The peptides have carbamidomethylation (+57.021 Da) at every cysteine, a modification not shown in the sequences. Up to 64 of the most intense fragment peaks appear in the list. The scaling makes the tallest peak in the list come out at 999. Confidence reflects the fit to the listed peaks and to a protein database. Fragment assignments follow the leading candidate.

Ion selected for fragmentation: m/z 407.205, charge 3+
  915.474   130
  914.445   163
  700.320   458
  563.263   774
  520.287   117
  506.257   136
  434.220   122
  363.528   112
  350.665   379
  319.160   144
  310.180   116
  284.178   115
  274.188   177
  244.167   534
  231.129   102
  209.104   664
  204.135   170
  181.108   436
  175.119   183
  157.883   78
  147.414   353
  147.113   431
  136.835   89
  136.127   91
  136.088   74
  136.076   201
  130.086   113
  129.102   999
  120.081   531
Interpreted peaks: {"175.12": "y1 +R", "434.22": "y3 +MQ", "563.26": "y4 +E", "700.32": "y5 +H", "350.67": "y5^2+", "914.45": "y7 +TL", "506.26": "y8^2+ +P", "209.10": "b2 +HA", "520.29": "b5 +PTL", "181.11": "a2"}
Matches:
  HAPTLHEMQR (confident)
Formula: C51H82N18O15S
Bonds covered: 6 of 9
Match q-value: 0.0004
Source protein: ubiquitinyl hydrolase 1 (LOC113498786, A0A7E5W283)
Observed mass: 1218.593 Da
Stretches of unproven order: H1-A2, T4-L5, M8-Q9

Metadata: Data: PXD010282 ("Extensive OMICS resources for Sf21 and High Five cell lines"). Species in the dataset: Spodoptera frugiperda and Trichoplusia ni. Conditions of this sample: strain: High Five; material: cells; extract: tryptic peptides, high pH reversed-phase prefractionated; method: MaxQuant Andromeda peak list, HCD FTMS. The digest was prepared with trypsin. Fragment m/z values are singly charged equivalents where a charge could be assigned, and as recorded otherwise.